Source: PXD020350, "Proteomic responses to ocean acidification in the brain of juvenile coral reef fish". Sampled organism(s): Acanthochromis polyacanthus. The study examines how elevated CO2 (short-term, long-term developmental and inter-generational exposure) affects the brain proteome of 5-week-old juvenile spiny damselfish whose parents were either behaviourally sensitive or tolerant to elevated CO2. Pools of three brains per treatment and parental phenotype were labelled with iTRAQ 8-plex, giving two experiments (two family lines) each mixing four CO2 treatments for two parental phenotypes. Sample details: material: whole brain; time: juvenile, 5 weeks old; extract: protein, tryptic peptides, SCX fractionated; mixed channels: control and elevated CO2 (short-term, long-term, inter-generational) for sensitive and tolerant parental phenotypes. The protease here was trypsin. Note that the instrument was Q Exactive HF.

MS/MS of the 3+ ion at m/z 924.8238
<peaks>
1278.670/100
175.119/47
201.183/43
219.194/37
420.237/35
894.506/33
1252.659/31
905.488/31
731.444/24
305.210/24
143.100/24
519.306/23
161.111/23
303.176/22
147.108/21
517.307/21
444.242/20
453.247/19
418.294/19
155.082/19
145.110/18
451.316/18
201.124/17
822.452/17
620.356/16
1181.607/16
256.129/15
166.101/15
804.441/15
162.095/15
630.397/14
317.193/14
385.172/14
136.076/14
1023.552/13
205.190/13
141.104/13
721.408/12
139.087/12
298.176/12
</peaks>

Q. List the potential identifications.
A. [+304.2054]-DVTTTTLTDLEPGTEYTITVAAR (confidence 0.99)

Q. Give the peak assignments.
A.
136.076,immonium Y
155.082,PG internal
175.119,y1
201.124,VT internal
256.129,PGT internal
317.193,y3
385.172,EPGT internal
420.237,b1
517.307,y5
519.306,b2
620.356,b3
630.397,y6
721.408,b4
731.444,y7
804.441,b5-H2O
822.452,b5
894.506,y8
905.488,b6-H2O
1023.552,y9
1181.607,y11
1252.659,b9
1278.670,y12

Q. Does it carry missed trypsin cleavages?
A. There are none.

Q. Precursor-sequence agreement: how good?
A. Calculation gives m/z 924.8201, hence an error of +4.0 ppm.

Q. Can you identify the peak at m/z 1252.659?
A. It is b9 at m/z 1252.659: the first 9 residues (DVTTTTLTD), charge 1+.